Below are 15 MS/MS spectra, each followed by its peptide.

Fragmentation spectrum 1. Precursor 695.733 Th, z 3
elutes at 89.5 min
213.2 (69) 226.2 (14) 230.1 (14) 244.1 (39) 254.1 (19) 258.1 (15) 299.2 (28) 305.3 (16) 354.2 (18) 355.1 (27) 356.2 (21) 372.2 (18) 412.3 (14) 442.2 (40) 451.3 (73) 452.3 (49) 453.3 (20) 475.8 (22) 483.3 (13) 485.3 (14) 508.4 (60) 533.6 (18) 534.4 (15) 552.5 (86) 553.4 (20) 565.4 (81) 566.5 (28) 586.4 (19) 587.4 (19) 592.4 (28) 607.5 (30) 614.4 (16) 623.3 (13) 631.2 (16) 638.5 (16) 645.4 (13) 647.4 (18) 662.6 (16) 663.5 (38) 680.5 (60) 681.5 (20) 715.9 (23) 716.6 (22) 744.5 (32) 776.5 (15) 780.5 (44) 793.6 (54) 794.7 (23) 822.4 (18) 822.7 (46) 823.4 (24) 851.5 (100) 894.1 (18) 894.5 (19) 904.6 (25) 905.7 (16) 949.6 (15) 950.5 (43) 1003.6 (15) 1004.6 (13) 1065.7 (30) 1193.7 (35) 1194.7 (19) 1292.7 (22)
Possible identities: {"[+304.2071]-FLEQQN[+0.9840]QVLQTK[+304.2071]": 0.95}
Fragment assignments: 451.3 -> y_1, 533.6 -> b_6++, 552.5 -> y_2, 553.4 -> y_2 13C, 565.4 -> b_2, 566.5 -> b_2 13C, 662.6 -> y_3-H2O, 663.5 -> y_3-NH3, 680.5 -> y_3, 681.5 -> y_3 13C, 776.5 -> y_4-NH3, 793.6 -> y_4, 794.7 -> y_4 13C, 822.7 -> b_4, 950.5 -> b_5, 1065.7 -> b_6, 1193.7 -> b_7, 1194.7 -> b_7 13C, 1292.7 -> b_8

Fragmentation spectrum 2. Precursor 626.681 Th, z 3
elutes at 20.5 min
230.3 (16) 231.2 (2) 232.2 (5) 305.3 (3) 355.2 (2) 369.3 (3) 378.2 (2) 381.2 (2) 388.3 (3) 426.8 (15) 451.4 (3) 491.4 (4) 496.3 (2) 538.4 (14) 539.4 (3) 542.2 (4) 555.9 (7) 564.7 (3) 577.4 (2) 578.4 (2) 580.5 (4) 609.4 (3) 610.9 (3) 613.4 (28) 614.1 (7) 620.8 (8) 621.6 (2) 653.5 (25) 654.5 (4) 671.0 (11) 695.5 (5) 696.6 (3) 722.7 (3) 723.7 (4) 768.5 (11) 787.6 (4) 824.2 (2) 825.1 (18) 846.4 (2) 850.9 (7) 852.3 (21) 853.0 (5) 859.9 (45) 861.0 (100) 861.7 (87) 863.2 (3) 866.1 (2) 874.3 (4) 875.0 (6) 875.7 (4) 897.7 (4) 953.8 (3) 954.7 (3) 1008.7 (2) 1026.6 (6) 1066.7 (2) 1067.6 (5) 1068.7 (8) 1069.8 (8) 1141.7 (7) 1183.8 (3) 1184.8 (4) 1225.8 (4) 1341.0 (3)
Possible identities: {"[+304.2071]-K[+304.2071]DEEN[+0.9840]DSK[+304.2071]": 0.99}
Fragment assignments: 426.8 -> b_2++, 451.4 -> y_1, 491.4 -> b_3++, 538.4 -> y_2, 539.4 -> y_2 13C, 555.9 -> b_4++, 613.4 -> b_5++, 620.8 -> precursor-H2O+++, 653.5 -> y_3, 654.5 -> y_3 13C, 671.0 -> b_6++, 768.5 -> y_4, 897.7 -> y_5, 953.8 -> a_3, 1026.6 -> y_6, 1141.7 -> y_7, 1225.8 -> b_5

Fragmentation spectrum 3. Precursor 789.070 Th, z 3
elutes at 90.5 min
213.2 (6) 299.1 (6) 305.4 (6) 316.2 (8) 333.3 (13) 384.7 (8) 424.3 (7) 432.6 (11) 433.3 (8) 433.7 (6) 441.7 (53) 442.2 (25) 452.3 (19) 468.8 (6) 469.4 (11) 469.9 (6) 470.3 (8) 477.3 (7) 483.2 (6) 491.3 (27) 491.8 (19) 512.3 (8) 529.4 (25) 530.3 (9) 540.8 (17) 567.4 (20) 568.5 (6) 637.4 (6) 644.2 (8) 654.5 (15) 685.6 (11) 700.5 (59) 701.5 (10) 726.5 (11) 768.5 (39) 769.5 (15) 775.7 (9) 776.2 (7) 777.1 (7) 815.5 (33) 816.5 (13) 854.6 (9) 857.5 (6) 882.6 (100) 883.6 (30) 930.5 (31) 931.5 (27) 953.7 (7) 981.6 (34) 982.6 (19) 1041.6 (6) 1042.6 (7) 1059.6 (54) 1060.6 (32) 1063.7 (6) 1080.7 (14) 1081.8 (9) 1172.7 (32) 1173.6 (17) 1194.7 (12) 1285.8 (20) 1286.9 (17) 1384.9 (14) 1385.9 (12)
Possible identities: {"[+304.2071]-FDSNNVVLIEDN[+0.9840]GNPVGTR": 0.85, "[+304.2071]-FDSNNVVLIEDNGN[+0.9840]PVGTR": 0.10}
Too few site-determining ions to place the modification firmly.
Fragment assignments (top candidate): 316.2 -> y_3-NH3, 333.3 -> y_3, 441.7 -> b_5++, 452.3 -> b_1, 491.3 -> b_6++, 512.3 -> y_5-NH3, 529.4 -> y_5, 567.4 -> b_2, 568.5 -> b_2 13C, 637.4 -> b_3-NH3, 654.5 -> b_3, 700.5 -> y_7, 701.5 -> y_7 13C, 768.5 -> b_4, 769.5 -> b_4 13C, 776.2 -> b_11++, 815.5 -> y_8, 816.5 -> y_8 13C, 854.6 -> a_5, 882.6 -> b_5, 883.6 -> b_5 13C, 930.5 -> y_9, 953.7 -> a_6, 981.6 -> b_6, 982.6 -> b_6 13C, 1041.6 -> y_10-H2O, 1042.6 -> y_10-NH3, 1059.6 -> y_10, 1060.6 -> y_10 13C, 1063.7 -> b_7-NH3, 1080.7 -> b_7, 1081.8 -> b_7 13C, 1172.7 -> y_11, 1173.6 -> y_11 13C, 1285.8 -> y_12, 1286.9 -> y_12 13C, 1384.9 -> y_13, 1385.9 -> y_13 13C

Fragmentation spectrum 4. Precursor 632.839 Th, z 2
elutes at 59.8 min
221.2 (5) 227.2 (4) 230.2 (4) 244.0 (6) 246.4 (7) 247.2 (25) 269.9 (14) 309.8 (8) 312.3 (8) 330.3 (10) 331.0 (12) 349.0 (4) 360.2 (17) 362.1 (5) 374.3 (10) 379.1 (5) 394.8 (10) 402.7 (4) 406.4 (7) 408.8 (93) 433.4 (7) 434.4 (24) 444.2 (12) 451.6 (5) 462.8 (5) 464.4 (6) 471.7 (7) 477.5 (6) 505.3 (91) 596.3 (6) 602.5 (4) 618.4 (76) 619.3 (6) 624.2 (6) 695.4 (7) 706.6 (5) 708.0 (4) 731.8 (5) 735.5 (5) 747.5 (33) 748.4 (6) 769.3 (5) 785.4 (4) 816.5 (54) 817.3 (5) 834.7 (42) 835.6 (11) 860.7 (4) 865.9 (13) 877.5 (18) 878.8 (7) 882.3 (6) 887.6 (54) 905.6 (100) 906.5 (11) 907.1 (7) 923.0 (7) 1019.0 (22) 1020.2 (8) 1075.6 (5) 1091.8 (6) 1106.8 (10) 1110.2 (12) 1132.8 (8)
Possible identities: {"[+304.2071]-EAIESAIGGN": 0.99}
Fragment assignments: 230.2 -> y_3-NH3, 247.2 -> y_3, 360.2 -> y_4, 406.4 -> a_1, 434.4 -> b_1, 477.5 -> a_2, 505.3 -> b_2, 618.4 -> b_3, 619.3 -> b_3 13C, 747.5 -> b_4, 748.4 -> b_4 13C, 816.5 -> b_5-H2O, 817.3 -> b_5-H2O 13C, 834.7 -> b_5, 835.6 -> b_5 13C, 887.6 -> b_6-H2O, 905.6 -> b_6, 906.5 -> b_6 13C, 1075.6 -> b_8, 1132.8 -> b_9

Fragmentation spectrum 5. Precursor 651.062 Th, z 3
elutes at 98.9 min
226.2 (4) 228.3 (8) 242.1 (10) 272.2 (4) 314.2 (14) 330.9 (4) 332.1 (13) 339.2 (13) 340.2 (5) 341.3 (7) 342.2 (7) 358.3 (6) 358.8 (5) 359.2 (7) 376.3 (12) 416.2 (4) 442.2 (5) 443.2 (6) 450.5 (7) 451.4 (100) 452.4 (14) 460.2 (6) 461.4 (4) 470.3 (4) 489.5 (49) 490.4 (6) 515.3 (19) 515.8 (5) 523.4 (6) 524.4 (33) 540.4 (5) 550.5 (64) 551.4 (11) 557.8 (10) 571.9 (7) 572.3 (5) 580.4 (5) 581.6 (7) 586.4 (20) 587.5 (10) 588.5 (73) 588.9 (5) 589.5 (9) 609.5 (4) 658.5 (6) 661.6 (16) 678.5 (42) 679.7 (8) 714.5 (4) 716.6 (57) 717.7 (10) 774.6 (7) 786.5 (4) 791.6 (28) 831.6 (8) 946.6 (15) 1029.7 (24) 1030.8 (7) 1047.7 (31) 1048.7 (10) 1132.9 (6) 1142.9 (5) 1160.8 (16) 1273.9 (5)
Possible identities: {"[+304.2071]-ALVQN[+0.9840]DTLLQVK[+304.2071]": 0.90, "[+304.2071]-ALVQ[+0.9840]NDTLLQVK[+304.2071]": 0.05}
Too few site-determining ions to place the modification firmly.
Fragment assignments (top candidate): 376.3 -> b_1, 451.4 -> y_1, 452.4 -> y_1 13C, 489.5 -> b_2, 490.4 -> b_2 13C, 515.3 -> b_7-H2O++, 524.4 -> b_7++, 550.5 -> y_2, 551.4 -> y_2 13C, 571.9 -> b_8-H2O++, 588.5 -> b_3, 609.5 -> y_8-H2O++, 661.6 -> y_3-NH3, 678.5 -> y_3, 679.7 -> y_3 13C, 716.6 -> b_4, 717.7 -> b_4 13C, 774.6 -> y_4-NH3, 791.6 -> y_4, 831.6 -> b_5, 946.6 -> b_6, 1029.7 -> b_7-H2O, 1030.8 -> b_7-H2O 13C, 1047.7 -> b_7, 1048.7 -> b_7 13C, 1160.8 -> b_8, 1273.9 -> b_9

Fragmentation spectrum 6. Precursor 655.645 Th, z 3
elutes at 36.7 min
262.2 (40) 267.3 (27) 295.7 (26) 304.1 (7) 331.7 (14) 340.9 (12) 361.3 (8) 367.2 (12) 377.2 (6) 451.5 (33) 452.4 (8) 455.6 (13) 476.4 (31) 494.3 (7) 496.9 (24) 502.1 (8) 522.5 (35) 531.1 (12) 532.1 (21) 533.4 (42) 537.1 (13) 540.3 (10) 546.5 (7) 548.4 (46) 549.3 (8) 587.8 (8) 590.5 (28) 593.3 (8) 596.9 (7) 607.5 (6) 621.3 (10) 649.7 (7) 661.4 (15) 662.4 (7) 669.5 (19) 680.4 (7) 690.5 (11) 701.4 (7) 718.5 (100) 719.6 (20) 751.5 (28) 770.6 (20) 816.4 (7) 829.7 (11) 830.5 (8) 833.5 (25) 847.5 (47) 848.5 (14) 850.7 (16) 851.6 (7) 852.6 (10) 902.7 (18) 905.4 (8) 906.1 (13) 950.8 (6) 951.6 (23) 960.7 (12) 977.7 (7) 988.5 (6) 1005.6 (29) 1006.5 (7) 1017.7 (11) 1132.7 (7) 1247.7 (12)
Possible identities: {"[+304.2071]-GGGGGQDN[+0.9840]GLEGLGNDSR": 0.95}
Fragment assignments: 262.2 -> y_2, 267.3 -> b_4++, 377.2 -> y_3, 476.4 -> b_3, 494.3 -> b_9-H2O++, 533.4 -> b_4, 548.4 -> y_5, 549.3 -> y_5 13C, 590.5 -> b_5, 661.4 -> y_6, 662.4 -> y_6 13C, 690.5 -> a_6, 718.5 -> y_7 or b_6, 816.4 -> b_7-NH3, 833.5 -> b_7, 847.5 -> y_8, 848.5 -> y_8 13C, 852.6 -> b_16++, 988.5 -> b_9-NH3, 1005.6 -> b_9, 1006.5 -> b_9 13C, 1017.7 -> y_10, 1132.7 -> y_11, 1247.7 -> b_11 or y_12

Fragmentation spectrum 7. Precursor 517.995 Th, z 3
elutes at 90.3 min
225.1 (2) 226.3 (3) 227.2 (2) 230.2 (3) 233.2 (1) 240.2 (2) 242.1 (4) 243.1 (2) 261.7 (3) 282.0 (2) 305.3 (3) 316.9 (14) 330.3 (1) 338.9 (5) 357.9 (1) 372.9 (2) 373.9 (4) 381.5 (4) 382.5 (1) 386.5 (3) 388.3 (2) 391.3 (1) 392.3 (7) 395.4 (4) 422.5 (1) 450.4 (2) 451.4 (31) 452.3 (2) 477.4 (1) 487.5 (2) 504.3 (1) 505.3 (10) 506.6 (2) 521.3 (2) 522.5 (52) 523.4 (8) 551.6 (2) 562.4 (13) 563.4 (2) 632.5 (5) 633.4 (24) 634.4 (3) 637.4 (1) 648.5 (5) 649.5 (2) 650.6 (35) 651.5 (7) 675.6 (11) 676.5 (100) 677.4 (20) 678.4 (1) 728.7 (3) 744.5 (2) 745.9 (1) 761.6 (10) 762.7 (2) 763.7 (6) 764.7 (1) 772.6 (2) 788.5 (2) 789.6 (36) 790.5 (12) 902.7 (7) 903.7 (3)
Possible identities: {"[+304.2071]-SLGNILQAK[+304.2071]": 0.99}
Fragment assignments: 226.3 -> y_1++, 338.9 -> b_4++, 392.3 -> b_1, 395.4 -> b_5++, 451.4 -> y_1, 452.3 -> y_1 13C, 505.3 -> b_2, 522.5 -> y_2, 523.4 -> y_2 13C, 562.4 -> b_3, 563.4 -> b_3 13C, 632.5 -> y_3-H2O, 633.4 -> y_3-NH3, 634.4 -> y_3-NH3 13C, 650.6 -> y_3, 651.5 -> y_3 13C, 676.5 -> b_4, 677.4 -> b_4 13C, 761.6 -> a_5, 763.7 -> y_4, 764.7 -> y_4 13C, 789.6 -> b_5, 790.5 -> b_5 13C, 902.7 -> b_6, 903.7 -> b_6 13C

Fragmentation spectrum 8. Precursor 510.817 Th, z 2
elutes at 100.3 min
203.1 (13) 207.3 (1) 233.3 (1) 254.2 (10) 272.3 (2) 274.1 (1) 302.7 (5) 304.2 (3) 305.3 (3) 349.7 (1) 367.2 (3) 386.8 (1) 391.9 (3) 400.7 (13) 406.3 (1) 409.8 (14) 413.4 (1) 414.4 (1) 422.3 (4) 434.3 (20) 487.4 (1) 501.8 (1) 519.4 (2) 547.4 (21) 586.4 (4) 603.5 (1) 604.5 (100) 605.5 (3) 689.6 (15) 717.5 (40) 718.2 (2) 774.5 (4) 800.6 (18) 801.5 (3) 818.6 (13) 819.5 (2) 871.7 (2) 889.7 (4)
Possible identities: {"[+304.2071]-ELGITAL": 0.99}
Fragment assignments: 203.1 -> y_2, 304.2 -> y_3, 434.3 -> b_1, 547.4 -> b_2, 586.4 -> b_3-H2O, 604.5 -> b_3, 605.5 -> b_3 13C, 689.6 -> a_4, 717.5 -> b_4, 800.6 -> b_5-H2O, 801.5 -> b_5-H2O 13C, 818.6 -> b_5, 819.5 -> b_5 13C, 889.7 -> b_6

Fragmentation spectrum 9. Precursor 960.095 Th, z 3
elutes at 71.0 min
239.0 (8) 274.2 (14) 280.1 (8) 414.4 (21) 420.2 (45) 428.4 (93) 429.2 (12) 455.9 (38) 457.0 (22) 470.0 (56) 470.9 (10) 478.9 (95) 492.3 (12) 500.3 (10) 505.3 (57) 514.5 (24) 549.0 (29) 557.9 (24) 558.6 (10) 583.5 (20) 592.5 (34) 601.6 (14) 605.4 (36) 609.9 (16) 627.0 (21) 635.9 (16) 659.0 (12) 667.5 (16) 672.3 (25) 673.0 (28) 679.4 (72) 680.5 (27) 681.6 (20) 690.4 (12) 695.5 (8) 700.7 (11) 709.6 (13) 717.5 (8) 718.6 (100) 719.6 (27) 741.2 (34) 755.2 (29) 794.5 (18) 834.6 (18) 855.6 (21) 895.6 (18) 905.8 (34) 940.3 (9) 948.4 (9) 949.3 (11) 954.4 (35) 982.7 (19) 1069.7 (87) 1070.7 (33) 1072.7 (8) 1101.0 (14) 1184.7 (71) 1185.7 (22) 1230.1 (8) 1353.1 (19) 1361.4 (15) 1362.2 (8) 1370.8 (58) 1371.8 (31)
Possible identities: {"[+304.2071]-N[+0.9840]GAGLHTASSC[+57.0215]FWDSSTDGSC[+57.0215]TVR": 0.99}
Fragment assignments: 274.2 -> y_2, 420.2 -> b_1, 428.4 -> b_6++, 478.9 -> b_7++, 514.5 -> b_8++, 557.9 -> b_9++, 601.6 -> b_10++, 605.4 -> b_4, 679.4 -> y_6, 680.5 -> y_6 13C, 718.6 -> b_5, 719.6 -> b_5 13C, 755.2 -> b_12++, 794.5 -> y_7, 855.6 -> b_6, 895.6 -> y_8, 905.8 -> b_14++, 940.3 -> b_15-H2O++, 949.3 -> b_15++, 954.4 -> precursor-H2O+++, 982.7 -> y_9, 1069.7 -> y_10, 1070.7 -> y_10 13C, 1101.0 -> b_18++, 1184.7 -> y_11, 1185.7 -> y_11 13C, 1230.1 -> y_23++, 1370.8 -> y_12, 1371.8 -> y_12 13C

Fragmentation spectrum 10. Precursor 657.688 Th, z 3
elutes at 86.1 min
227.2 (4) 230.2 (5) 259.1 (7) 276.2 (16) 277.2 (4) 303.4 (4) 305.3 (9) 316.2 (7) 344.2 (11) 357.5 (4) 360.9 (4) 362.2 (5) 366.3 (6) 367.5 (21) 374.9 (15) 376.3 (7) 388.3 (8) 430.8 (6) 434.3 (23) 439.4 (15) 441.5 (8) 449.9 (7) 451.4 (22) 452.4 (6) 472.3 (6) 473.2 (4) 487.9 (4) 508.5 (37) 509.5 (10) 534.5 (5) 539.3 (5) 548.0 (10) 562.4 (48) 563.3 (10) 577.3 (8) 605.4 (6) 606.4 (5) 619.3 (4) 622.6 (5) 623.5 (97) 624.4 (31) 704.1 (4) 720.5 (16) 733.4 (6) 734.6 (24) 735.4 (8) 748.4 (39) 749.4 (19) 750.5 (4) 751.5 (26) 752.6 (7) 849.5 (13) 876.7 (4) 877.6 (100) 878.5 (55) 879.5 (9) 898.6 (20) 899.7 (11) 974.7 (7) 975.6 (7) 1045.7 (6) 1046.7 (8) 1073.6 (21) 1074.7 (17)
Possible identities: {"[+304.2071]-EQWEPVFQN[+0.9840]GK[+304.2071]": 0.99}
Fragment assignments: 374.9 -> b_3++, 376.3 -> y_4++, 434.3 -> b_1, 439.4 -> b_4++, 449.9 -> y_5++, 451.4 -> y_1, 452.4 -> y_1 13C, 487.9 -> b_5++, 508.5 -> y_2, 509.5 -> y_2 13C, 534.5 -> a_2, 548.0 -> y_7++, 562.4 -> b_2, 563.3 -> b_2 13C, 605.4 -> y_3-H2O, 623.5 -> y_3, 624.4 -> y_3 13C, 720.5 -> a_3, 734.6 -> y_4-NH3, 735.4 -> y_4-NH3 13C, 748.4 -> b_3, 749.4 -> b_3 13C, 751.5 -> y_4, 752.6 -> y_4 13C, 849.5 -> a_4, 877.6 -> b_4, 878.5 -> b_4 13C, 898.6 -> y_5, 899.7 -> y_5 13C, 974.7 -> b_5, 1073.6 -> b_6, 1074.7 -> b_6 13C

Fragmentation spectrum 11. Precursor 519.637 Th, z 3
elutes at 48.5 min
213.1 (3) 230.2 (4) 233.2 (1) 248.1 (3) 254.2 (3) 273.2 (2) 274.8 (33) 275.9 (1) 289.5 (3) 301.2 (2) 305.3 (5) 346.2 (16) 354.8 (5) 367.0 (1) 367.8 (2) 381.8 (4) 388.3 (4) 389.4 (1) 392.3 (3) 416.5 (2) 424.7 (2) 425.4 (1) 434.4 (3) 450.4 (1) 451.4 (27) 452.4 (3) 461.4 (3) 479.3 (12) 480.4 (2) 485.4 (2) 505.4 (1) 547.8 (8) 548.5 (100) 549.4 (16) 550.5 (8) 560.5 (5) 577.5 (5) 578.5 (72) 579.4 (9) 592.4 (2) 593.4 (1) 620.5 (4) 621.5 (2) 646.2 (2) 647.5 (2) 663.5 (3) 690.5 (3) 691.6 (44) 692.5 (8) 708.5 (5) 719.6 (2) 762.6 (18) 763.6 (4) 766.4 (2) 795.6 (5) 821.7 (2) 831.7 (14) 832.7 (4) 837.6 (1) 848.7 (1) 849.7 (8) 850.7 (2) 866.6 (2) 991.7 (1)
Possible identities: {"[+304.2071]-SSVLASC[+57.0215]PK[+304.2071]": 0.99}
Fragment assignments: 274.8 -> y_2++, 346.2 -> b_4++, 354.8 -> y_3++, 381.8 -> b_5++, 392.3 -> b_1, 451.4 -> y_1, 452.4 -> y_1 13C, 461.4 -> b_2-H2O, 479.3 -> b_2, 480.4 -> b_2 13C, 548.5 -> y_2, 549.4 -> y_2 13C, 560.5 -> b_3-H2O, 578.5 -> b_3, 579.4 -> b_3 13C, 690.5 -> y_3-H2O, 691.6 -> b_4, 692.5 -> b_4 13C, 708.5 -> y_3, 762.6 -> b_5, 763.6 -> b_5 13C, 795.6 -> y_4, 831.7 -> b_6-H2O, 832.7 -> b_6-H2O 13C, 849.7 -> b_6, 850.7 -> b_6 13C, 866.6 -> y_5

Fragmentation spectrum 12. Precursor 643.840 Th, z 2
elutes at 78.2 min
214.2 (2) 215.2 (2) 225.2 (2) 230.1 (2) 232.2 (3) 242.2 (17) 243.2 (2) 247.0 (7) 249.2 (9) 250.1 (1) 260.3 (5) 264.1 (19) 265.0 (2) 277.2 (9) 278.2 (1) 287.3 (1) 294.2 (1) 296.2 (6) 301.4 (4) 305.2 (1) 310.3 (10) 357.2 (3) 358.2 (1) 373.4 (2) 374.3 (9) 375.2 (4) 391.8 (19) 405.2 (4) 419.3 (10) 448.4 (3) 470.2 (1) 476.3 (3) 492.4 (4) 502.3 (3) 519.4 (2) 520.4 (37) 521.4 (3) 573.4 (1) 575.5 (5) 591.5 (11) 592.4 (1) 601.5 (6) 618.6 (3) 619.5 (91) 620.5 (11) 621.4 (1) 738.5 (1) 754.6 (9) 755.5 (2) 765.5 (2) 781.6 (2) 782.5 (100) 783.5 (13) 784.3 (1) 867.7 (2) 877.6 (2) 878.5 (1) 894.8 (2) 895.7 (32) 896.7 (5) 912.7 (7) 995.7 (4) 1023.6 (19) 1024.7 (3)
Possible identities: {"[+304.2071]-NSLYLQMN": 0.99}
Fragment assignments: 264.1 -> y_2, 374.3 -> y_3-H2O, 419.3 -> b_1, 591.5 -> a_3, 601.5 -> b_3-H2O, 619.5 -> b_3, 620.5 -> b_3 13C, 754.6 -> a_4, 781.6 -> y_6, 782.5 -> b_4, 783.5 -> b_4 13C, 895.7 -> b_5, 896.7 -> b_5 13C, 995.7 -> a_6, 1023.6 -> b_6, 1024.7 -> b_6 13C

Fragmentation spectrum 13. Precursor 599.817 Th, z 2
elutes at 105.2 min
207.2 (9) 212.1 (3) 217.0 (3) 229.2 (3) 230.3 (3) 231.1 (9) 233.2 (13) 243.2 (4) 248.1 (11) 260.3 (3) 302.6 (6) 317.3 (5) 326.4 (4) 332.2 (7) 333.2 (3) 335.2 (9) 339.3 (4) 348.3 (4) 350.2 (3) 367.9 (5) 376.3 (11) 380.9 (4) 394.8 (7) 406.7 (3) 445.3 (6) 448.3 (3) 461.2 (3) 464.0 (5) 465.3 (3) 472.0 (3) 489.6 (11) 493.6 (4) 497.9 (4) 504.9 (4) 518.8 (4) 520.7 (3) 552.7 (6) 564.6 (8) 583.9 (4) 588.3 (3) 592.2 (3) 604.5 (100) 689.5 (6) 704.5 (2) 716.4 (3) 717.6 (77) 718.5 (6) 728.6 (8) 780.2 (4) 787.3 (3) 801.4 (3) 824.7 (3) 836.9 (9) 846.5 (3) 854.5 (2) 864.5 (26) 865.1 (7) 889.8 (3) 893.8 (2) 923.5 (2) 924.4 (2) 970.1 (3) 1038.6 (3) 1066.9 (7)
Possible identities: {"[+304.2071]-ALDLFSDN": 0.99}
Fragment assignments: 231.1 -> y_2-NH3, 248.1 -> y_2, 317.3 -> y_3-H2O, 335.2 -> y_3, 348.3 -> a_1, 376.3 -> b_1, 465.3 -> y_4-NH3, 489.6 -> b_2, 604.5 -> b_3, 717.6 -> b_4, 718.5 -> b_4 13C, 864.5 -> b_5

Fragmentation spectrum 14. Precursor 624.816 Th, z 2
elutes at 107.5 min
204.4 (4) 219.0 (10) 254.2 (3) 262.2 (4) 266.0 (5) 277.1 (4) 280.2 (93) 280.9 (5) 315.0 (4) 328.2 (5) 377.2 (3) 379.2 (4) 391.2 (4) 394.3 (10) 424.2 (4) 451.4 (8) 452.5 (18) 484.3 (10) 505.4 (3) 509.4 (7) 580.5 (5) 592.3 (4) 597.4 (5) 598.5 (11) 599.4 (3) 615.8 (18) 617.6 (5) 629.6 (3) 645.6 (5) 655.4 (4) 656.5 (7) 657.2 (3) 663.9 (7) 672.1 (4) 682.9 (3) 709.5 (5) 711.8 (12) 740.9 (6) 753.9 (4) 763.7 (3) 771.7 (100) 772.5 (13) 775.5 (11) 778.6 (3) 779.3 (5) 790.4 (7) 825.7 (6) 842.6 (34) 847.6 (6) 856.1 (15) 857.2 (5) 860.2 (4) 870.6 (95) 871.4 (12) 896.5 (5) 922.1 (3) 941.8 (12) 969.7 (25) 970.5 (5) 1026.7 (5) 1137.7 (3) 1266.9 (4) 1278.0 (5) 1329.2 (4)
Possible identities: {"[+304.2071]-FGFDVVTC[+57.0215]": 0.98}
Fragment assignments: 262.2 -> y_2-H2O, 280.2 -> y_2, 379.2 -> y_3, 452.5 -> b_1, 509.4 -> b_2, 615.8 -> precursor-H2O++, 656.5 -> b_3, 771.7 -> b_4, 772.5 -> b_4 13C, 842.6 -> a_5, 870.6 -> b_5, 871.4 -> b_5 13C, 941.8 -> a_6, 969.7 -> b_6

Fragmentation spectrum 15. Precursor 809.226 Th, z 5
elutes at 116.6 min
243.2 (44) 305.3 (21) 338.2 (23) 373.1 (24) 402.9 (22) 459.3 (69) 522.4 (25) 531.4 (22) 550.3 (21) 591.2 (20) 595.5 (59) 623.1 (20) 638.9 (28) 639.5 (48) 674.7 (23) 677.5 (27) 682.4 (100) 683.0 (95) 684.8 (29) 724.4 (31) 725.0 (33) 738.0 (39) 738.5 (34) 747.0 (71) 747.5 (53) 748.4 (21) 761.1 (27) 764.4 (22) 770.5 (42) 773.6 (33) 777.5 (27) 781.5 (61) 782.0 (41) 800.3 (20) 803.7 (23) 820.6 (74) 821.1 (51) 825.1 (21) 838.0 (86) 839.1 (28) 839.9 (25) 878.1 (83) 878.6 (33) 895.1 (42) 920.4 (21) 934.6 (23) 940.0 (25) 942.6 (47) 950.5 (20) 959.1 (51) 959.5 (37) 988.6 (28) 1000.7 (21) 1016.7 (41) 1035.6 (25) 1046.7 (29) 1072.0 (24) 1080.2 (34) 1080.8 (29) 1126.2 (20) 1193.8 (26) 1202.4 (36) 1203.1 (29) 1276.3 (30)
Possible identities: {"LEK[+304.2071]EIETYHNLLEGGQEDFESSGAGK[+304.2071]IGLGGR": 0.99}
Fragment assignments: 243.2 -> b_2, 338.2 -> b_3++, 402.9 -> b_4++, 459.3 -> y_5, 531.4 -> y_8++, 595.5 -> y_10++, 638.9 -> y_11++, 682.4 -> y_12++, 724.4 -> b_9++, 781.5 -> b_10++, 820.6 -> y_14++, 838.0 -> b_11++, 878.1 -> y_15++, 942.6 -> y_16++, 959.1 -> b_13++, 1046.7 -> b_6, 1080.2 -> b_16++, 1202.4 -> b_18++

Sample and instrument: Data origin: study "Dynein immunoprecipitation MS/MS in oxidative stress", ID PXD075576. This one is from Homo sapiens. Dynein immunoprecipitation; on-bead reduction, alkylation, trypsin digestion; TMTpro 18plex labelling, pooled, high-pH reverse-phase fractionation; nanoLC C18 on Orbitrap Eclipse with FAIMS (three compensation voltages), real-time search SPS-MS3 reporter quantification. Proteins were proteolysed with trypsin. These are HCD spectra acquired on Orbitrap Eclipse. The fragment scans are low resolution (about ±0.5 m/z).